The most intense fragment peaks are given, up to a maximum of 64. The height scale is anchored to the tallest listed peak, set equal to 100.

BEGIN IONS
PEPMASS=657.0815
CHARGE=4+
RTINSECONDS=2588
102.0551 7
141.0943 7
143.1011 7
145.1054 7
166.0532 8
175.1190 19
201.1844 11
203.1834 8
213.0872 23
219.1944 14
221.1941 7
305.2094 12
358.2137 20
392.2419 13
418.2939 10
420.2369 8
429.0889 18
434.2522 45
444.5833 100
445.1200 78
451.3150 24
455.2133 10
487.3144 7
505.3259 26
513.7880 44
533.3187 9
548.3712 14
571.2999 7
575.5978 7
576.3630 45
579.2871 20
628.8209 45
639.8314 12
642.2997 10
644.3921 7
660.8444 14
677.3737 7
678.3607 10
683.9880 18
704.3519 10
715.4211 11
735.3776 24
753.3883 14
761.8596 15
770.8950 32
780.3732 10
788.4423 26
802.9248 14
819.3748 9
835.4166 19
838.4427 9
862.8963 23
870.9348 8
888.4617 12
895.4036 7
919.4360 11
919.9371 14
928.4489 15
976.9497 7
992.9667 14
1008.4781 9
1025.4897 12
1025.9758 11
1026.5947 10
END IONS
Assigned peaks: 576.3630 -> b3, 513.7880 -> y9 2+, 505.3259 -> b2, 788.4423 -> b5, 862.8963 -> y15 2+, 358.2137 -> y6 2+, 175.1190 -> y1, 683.9880 -> y18 3+, 761.8596 -> y13 2+, 548.3712 -> a3, 919.9371 -> y16 2+ M+1, 392.2419 -> b1, 639.8314 -> y11 2+, 305.2094 -> whole tag, 1025.4897 -> y18 2+, 919.4360 -> y16 2+, 715.4211 -> y6, 1025.9758 -> y18 2+ M+1, 704.3519 -> y12 2+, 819.3748 -> y14 2+, 976.9497 -> y17 2+, 487.3144 -> b2-H2O, 102.0551 -> immonium E, 575.5978 -> y15 3+, 571.2999 -> y10 2+
Proposed sequence: [+304.2054]-SLAPDLSDDEHDPVDSISRPR
Probability correct: 99%
Molecular formula: C103[13C]7H177N32[15N]O41
Monoisotopic mass: 2624.2985 Da
Mass error: -0.6 ppm
Intensity explained: 36%
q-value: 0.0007
Order not shown by the fragments: P13-D15, S16-P20

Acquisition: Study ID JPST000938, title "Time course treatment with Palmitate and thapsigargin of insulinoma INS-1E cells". Species sampled: Rattus rattus. Conditions of this sample: material: INS-1E insulinoma cells; strain: INS-1E. Peptides were produced with trypsin as the protease. The instrument was LTQ Orbitrap Velos, and the fragmentation method was HCD.